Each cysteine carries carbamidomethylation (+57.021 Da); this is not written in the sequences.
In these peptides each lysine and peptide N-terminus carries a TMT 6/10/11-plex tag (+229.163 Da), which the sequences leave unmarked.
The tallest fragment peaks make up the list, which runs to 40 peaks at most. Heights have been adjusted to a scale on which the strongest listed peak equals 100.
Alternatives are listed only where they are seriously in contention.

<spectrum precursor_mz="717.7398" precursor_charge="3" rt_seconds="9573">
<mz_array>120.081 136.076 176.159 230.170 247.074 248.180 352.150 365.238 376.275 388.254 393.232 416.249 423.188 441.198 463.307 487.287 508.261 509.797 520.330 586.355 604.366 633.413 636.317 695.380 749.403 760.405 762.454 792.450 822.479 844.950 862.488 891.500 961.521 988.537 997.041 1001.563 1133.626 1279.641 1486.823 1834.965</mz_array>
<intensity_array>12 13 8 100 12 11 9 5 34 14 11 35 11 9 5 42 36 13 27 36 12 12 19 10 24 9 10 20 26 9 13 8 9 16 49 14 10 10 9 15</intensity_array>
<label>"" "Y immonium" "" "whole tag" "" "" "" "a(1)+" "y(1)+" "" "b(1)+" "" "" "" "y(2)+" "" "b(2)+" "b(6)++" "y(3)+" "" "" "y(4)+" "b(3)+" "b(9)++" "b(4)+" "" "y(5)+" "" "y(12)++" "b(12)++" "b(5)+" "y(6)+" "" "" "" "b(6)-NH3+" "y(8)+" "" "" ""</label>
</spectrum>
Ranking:
* YN[Deamidated]QLLRIEEELGSK (99%)
Molecular formula: C90[13C]8H161N21[15N]2O30
Calculated monoisotopic mass: 2150.1989 Da
Error: -0.6 ppm
Share of listed intensity explained: 53%
Backbone bonds with an ion: 12 of 13

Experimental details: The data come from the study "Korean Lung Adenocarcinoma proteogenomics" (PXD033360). The specimen is from Homo sapiens. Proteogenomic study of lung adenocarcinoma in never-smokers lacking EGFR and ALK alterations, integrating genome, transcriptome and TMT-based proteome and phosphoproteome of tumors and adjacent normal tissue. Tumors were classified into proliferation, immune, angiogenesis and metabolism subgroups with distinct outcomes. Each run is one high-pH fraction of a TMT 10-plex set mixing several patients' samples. Sample conditions: material: lung tissue; clinical group: never-smoker lung adenocarcinoma without EGFR or ALK alteration; extract: tryptic peptides, high-pH reversed-phase fraction, global proteome; fraction: 12. Proteins were digested with trypsin. Run on Q Exactive, fragmented with HCD.